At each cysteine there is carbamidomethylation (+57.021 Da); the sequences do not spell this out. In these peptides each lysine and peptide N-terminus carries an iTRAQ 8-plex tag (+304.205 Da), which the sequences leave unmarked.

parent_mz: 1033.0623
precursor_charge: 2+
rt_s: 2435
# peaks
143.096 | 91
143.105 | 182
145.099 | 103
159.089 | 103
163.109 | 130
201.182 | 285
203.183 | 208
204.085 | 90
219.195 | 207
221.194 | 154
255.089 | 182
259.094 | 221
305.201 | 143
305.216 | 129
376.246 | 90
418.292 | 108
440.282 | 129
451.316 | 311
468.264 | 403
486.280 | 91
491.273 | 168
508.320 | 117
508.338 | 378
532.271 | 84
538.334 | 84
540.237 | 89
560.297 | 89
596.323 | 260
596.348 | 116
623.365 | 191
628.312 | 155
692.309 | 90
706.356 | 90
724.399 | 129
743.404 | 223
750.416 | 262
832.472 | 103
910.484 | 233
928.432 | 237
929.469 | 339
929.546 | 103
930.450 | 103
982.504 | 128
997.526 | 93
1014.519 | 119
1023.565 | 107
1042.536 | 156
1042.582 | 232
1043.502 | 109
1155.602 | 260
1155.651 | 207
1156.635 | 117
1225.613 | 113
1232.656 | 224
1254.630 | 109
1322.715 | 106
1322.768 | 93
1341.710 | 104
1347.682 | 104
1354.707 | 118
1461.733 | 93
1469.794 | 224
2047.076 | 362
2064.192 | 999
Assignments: 451.316 y1 +K, 508.338 y2 +G, 623.365 y3 +D, 910.484 y5 +WT, 1023.565 y6 +L, 1322.715 y9 +GEL, 1469.794 y10 +F, 596.323 b2 +YQ, 743.404 b3 +F, 929.469 b5 +GE, 1042.536 b6 +L, 1155.651 b7 +L, 1341.710 b8 +W, 440.282 a1, 159.089 immonium W
Sequence: YQFGELLWTDGK
P(correct): 50%
Alternative assignments: YQFGELIWTDGK [50%]
I/L variants: identical fragment masses.
Measured neutral mass: 2064.110 Da

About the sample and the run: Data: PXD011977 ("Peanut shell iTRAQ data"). Derived from Arachis hypogaea. Experimental condition: run type: fraction series; material: shell; extract: high-pH reversed-phase peptide fraction; itraq channels: mixed treatment conditions. The protein sample was treated with trypsin for digestion. Instrument | TripleTOF 5600.